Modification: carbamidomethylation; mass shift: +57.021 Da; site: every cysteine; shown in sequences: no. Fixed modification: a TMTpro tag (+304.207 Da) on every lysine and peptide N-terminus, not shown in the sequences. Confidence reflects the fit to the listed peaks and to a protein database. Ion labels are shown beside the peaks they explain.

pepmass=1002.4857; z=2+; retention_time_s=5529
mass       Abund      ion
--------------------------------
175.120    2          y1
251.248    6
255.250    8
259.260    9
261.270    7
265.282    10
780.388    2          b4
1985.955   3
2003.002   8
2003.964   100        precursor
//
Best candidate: QMTDSPGGFELSSSTR
Estimated probability: 60%
Next best: none
Precursor neutral mass: 2002.957 Da

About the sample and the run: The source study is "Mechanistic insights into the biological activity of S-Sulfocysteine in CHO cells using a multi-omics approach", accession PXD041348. Source species: Cricetulus griseus. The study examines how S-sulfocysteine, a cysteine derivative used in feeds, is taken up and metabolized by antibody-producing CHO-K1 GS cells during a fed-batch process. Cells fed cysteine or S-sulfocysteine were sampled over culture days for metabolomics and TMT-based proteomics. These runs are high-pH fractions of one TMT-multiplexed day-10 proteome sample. Recorded for this sample: run type: fraction series; strain: CHO-K1 GS; material: cells; extract: tryptic peptides, high pH reversed-phase fraction; fraction: fraction 2. Protease for the digest: trypsin. Spectra were acquired on timsTOF Pro.